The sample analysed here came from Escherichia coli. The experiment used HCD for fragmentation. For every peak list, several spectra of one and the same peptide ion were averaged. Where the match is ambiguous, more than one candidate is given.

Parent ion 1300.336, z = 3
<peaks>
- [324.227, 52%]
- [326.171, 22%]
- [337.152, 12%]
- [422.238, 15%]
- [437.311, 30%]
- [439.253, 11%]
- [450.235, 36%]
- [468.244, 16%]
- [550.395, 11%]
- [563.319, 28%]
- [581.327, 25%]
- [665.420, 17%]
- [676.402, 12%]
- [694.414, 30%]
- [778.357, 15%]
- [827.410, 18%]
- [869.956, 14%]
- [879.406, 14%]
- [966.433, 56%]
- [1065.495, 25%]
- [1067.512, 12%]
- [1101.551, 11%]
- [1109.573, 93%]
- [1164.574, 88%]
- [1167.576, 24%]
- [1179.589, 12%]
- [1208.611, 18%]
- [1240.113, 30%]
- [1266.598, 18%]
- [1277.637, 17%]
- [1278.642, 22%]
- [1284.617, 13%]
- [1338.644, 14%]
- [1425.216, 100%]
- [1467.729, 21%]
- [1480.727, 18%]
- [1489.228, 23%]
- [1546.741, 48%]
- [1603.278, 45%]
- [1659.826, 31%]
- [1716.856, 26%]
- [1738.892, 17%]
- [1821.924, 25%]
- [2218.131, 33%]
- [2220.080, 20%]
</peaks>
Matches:
#1 EQPILLLDEPFSALDPALRQEMLTLVSTSC(cam)QQQK, 0.90
Mods: carbamidomethylation on C30
Calculated monoisotopic mass: 3897.9856 Da
Share of listed intensity explained: 60%
Protein: Thiamine import ATP-binding protein ThiQ (thiQ, P31548)
Protein positions: 147-180
Taxon: Escherichia coli
Fragment assignments: 778.357 [y6], 879.406 [y7 +T], 966.433 [y8 +S], 1065.495 [y9 +V], 2218.131 [y19], 1109.573 [y19++], 1489.228 [y26++], 1546.741 [y27++ +D], 1603.278 [y28++ +L], 1659.826 [y29++ +L], 468.244 [b4], 581.327 [b5 +L], 694.414 [b6 +L], 1480.727 [y26-NH3++], 337.152 [b3-H2O], 450.235 [b4-H2O], 563.319 [b5-H2O], 676.402 [b6-H2O], 1277.637 [b11-H2O], 1278.642 [b11-NH3], 1179.589 [b21-H2O++], 324.227 [int(PIL)], 326.171 [int(LDP)], 437.311 [int(PILL)], 550.395 [int(PILLL)], 665.420 [int(PILLLD)]